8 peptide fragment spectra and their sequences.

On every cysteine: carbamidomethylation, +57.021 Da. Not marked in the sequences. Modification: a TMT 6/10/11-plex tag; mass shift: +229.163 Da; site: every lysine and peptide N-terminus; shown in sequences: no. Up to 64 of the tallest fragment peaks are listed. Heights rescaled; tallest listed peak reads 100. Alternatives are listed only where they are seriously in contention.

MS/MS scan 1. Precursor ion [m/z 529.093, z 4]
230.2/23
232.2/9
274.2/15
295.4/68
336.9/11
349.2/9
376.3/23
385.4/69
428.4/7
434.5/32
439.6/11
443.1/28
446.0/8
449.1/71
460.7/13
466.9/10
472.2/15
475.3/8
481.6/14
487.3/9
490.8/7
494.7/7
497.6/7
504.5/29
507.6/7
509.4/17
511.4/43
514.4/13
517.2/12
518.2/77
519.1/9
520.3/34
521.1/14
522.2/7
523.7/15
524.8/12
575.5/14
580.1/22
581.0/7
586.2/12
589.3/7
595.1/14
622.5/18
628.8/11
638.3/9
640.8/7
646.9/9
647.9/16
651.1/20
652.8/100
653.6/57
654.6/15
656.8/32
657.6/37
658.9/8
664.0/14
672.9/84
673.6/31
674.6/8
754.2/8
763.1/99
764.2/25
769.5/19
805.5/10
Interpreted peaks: 376.3 is y1, 504.5 is y2, 575.5 is y3, 769.5 is y5, 385.4 is y5^2, 523.7 is b3^2, 622.5 is b5^2, 449.1 is b6^3, 805.5 is b9^2, 487.3 is y2-NH3
Call: TKKPTTPPAQK (prob. 99%)
Theoretical neutral mass: 2112.3442 Da; Backbone bonds with an ion: 6 of 10; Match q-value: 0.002

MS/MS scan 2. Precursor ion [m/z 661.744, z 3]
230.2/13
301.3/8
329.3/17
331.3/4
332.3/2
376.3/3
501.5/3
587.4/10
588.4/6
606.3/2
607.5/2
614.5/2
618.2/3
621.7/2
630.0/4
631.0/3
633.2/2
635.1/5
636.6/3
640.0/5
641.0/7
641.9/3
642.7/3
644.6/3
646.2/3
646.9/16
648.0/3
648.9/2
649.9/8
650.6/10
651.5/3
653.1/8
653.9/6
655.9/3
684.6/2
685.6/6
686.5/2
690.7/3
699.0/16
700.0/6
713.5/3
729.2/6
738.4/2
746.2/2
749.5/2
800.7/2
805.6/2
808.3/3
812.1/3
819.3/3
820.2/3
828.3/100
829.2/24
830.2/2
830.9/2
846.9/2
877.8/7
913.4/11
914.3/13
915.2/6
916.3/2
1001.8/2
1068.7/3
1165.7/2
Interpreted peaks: 376.3 is y1, 587.4 is y3, 1001.8 is y5, 649.9 is y8^2, 729.2 is y10^2, 828.3 is y12^2, 329.3 is b1, 614.5 is b4, 699.0 is b10^2, 301.3 is a1
Call: VPTSAPSLGKPNK (prob. 95%)
Theoretical neutral mass: 1982.2133 Da; Backbone bonds with an ion: 7 of 12; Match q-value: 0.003

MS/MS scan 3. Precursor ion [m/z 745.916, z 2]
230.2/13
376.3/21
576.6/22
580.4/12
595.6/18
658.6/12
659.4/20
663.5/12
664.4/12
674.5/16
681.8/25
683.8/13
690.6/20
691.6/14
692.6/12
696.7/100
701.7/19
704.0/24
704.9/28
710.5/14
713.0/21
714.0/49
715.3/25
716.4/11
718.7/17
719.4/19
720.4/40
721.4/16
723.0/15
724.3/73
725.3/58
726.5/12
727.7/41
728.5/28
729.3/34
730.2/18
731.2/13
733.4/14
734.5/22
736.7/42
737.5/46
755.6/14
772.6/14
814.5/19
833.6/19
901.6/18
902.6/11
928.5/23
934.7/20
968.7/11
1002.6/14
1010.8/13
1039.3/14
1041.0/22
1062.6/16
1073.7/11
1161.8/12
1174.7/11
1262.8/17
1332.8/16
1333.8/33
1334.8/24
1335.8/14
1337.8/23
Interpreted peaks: 376.3 is y1, 580.4 is y3, 727.7 is y4, 814.5 is y5, 901.6 is y6, 1002.6 is y7, 1073.7 is y8, 1174.7 is y9, 968.7 is b8, 659.4 is b5-H2O, 736.7 is precursor-H2O^2, 902.6 is y6 M+1
Call: STATSSFGFK (prob. 90%)
Theoretical neutral mass: 1489.8182 Da; Backbone bonds with an ion: 9 of 9; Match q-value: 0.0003

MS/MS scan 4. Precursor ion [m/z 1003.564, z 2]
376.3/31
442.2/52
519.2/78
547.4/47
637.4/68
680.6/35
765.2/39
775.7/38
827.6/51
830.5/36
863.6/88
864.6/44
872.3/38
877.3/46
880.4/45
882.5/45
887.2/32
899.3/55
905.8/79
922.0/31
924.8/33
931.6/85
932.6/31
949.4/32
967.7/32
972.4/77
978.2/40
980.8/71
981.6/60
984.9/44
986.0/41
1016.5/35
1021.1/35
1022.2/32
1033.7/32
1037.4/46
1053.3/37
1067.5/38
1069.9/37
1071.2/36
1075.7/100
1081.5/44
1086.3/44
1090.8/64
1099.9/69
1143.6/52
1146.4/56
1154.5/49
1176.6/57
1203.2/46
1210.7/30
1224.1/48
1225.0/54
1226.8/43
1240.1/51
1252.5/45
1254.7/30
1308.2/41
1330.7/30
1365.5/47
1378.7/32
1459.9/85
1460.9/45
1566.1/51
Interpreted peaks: 376.3 is y1, 637.4 is y3, 863.6 is y5, 1075.7 is y7, 1176.6 is y8, 1459.9 is y11, 547.4 is b3, 830.5 is b6, 931.6 is b7, 1143.6 is b9, 864.6 is y5 M+1, 932.6 is b7 M+1, 1460.9 is y11 M+1
Call: STEPSVTPDLLNFK (prob. 99%)
Theoretical neutral mass: 2005.1138 Da; Backbone bonds with an ion: 6 of 13; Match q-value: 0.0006

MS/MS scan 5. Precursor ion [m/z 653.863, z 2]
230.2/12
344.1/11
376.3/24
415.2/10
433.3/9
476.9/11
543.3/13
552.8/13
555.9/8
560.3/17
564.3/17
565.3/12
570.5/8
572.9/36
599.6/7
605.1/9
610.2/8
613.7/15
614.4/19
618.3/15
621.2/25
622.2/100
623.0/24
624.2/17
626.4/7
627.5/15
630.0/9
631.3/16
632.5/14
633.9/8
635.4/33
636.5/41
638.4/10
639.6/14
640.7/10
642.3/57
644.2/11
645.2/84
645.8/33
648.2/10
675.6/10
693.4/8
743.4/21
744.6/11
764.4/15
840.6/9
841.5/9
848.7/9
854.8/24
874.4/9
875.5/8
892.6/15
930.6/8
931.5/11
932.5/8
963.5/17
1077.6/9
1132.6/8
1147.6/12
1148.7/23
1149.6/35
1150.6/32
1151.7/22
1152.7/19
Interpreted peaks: 376.3 is y1, 433.3 is y2, 564.3 is y3, 693.4 is y4, 764.4 is y5, 892.6 is y6, 963.5 is y7, 344.1 is b1, 415.2 is b2, 543.3 is b3, 614.4 is b4, 743.4 is b5, 874.4 is b6, 931.5 is b7, 645.2 is precursor-H2O^2, 645.8 is precursor-NH3^2, 744.6 is b5 M+1, 932.5 is b7 M+1
Call: NAQAEMGK (prob. 99%)
Theoretical neutral mass: 1305.7117 Da; Backbone bonds with an ion: 7 of 7; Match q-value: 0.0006

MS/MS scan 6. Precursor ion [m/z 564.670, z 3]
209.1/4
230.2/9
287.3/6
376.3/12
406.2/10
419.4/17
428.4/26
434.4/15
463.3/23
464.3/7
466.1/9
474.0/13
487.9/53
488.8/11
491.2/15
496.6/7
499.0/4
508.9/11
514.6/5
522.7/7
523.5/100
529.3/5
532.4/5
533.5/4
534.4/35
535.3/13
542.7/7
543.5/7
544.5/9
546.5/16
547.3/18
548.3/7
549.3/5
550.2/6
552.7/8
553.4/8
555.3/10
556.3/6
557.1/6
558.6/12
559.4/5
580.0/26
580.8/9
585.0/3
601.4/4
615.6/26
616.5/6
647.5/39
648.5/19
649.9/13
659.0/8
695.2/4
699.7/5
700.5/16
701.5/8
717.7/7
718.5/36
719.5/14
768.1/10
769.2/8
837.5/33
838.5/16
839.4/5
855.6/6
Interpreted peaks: 376.3 is y1, 463.3 is y2, 534.4 is y3, 647.5 is y4, 718.5 is y5, 855.6 is y6, 428.4 is y6^2, 546.5 is y8^2, 601.4 is b4, 700.5 is b5, 837.5 is b6, 487.9 is b7^2, 523.5 is b8^2, 580.0 is b9^2, 615.6 is b10^2, 659.0 is b11^2, 649.9 is b11-H2O^2, 419.4 is b6^2 or y6-H2O^2, 464.3 is y2 M+1, 535.3 is y3 M+1, 648.5 is y4 M+1, 701.5 is b5 M+1, 719.5 is y5 M+1, 838.5 is b6 M+1
Call: NAVSVHHALASK (prob. 99%)
Theoretical neutral mass: 1690.9884 Da; Backbone bonds with an ion: 8 of 11; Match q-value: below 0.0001

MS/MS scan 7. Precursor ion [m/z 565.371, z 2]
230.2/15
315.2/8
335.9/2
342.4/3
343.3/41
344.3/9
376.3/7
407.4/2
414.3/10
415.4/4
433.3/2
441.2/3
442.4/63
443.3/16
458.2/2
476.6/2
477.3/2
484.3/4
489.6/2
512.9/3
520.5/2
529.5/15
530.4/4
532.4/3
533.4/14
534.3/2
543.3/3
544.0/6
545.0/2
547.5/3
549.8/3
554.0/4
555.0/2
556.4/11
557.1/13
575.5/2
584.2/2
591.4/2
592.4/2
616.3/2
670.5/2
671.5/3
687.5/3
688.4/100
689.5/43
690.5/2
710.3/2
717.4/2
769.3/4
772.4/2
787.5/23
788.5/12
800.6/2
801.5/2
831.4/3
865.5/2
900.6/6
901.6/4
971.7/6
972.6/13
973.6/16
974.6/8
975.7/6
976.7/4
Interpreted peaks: 376.3 is y1, 433.3 is y2, 530.4 is y3, 688.4 is y5, 787.5 is y6, 343.3 is b1, 442.4 is b2, 543.3 is b3, 670.5 is y5-H2O, 671.5 is y5-NH3, 315.2 is a1, 414.3 is a2, 556.4 is precursor-H2O^2, 443.3 is b2 M+1, 689.5 is y5 M+1, 788.5 is y6 M+1
Call: LVTGPGK (prob. 95%)
Theoretical neutral mass: 1128.7272 Da; Backbone bonds with an ion: 6 of 6; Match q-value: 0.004

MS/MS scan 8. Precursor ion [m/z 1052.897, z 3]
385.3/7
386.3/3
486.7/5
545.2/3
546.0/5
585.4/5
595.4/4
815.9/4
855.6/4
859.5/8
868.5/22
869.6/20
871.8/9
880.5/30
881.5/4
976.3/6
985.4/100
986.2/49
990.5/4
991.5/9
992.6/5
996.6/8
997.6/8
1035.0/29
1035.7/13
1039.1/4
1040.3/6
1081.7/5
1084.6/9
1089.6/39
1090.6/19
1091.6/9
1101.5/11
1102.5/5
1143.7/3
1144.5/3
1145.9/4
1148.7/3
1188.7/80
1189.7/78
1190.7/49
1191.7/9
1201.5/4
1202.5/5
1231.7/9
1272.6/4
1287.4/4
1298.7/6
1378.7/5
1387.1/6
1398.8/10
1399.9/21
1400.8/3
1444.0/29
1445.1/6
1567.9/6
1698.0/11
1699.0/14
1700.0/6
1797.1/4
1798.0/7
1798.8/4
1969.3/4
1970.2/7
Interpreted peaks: 385.3 is y3, 585.4 is y5, 868.5 is y8, 996.6 is y9, 1143.7 is y10, 985.4 is y18^2, 1035.0 is y19^2, 990.5 is b7, 1089.6 is b8, 1188.7 is b9, 1398.8 is b11, 1798.0 is b15, 1387.1 is b24^2, 859.5 is b6-H2O, 1090.6 is b8 M+1, 1798.8 is b15 M+1
Call: NLSMDSLVVPLPNTSESFQPVSTVLPR (prob. 90%)
Theoretical neutral mass: 3155.6739 Da; Backbone bonds with an ion: 10 of 26; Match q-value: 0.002

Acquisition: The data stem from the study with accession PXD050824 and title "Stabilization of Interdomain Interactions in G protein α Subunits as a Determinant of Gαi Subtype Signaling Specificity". Material from Homo sapiens was analysed. Protease used: trypsin. Acquired on Orbitrap Fusion with CID. The fragment scans are low resolution (about ±0.5 m/z).